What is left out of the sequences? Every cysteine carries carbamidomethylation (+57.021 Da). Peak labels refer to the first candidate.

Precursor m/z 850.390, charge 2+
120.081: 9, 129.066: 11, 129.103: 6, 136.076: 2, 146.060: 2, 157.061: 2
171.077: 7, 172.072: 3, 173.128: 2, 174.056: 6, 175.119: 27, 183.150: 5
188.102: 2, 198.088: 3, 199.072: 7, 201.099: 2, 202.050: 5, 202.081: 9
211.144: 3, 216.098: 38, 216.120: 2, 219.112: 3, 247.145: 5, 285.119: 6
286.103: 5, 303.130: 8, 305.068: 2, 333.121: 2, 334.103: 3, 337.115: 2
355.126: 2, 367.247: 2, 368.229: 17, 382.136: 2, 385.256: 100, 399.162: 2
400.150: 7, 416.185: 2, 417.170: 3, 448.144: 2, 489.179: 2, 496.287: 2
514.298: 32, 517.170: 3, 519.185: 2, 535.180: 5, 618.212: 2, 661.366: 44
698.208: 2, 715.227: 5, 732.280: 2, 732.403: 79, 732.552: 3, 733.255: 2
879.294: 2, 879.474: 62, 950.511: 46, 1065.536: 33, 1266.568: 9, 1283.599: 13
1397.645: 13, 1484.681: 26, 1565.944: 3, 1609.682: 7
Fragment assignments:
120.08: imm(F)
175.12: y1
183.15: int(PI-CO)
188.10: a2
198.09: b2-H2O
199.07: b2-NH3
202.08: int(NS)
211.14: int(PI)
216.10: b2
219.11: int(AF)
285.12: b3-H2O
286.10: b3-NH3
303.13: b3
333.12: int(NW(+31.99))
334.10: int(W(+31.99)D)
367.25: y3-H2O
368.23: y3-NH3
385.26: y3
399.16: b4-H2O
400.15: b4-NH3
417.17: b4
448.14: int(NW(+31.99)D)
496.29: y4-H2O
514.30: y4
519.19: int(NW(+31.99)DA)
535.18: int(SNW(+31.99)D)
618.21: b5-NH3
661.37: y5
732.40: y6
879.47: y7
950.51: y8
1065.54: y9
1266.57: y10-NH3
1283.60: y10
1397.65: y11
1484.68: y12
Top hit: TNSNW(+31.99)DAFAFEPIR
Confidence: good
Chemical formula: C76H106N20O25 | Share of listed intensity explained: 87% | Protein match: Thiamine thiazole synthase (thi4, U6EAH4) | Protein positions: 35-48 | Neutral mass: 1698.765 Da | Order taken from the database: T1-N2, P12-I13

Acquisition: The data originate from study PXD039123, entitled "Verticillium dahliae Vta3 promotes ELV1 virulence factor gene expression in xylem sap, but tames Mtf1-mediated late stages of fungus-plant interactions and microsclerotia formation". Material from Verticillium dahliae JR2 was analysed. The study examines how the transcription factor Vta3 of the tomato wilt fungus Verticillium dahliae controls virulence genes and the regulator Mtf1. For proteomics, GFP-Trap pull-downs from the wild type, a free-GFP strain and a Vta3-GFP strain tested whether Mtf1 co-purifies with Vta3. Conditions of this sample: strain: JR2; material: mycelium; medium: potato dextrose medium; time: 5 days growth; extract: GFP-Trap pull-down eluate. The digestion used trypsin. Tandem mass spectra were obtained on Q Exactive HF. Charge deconvolution was applied to those fragments whose charge was readable.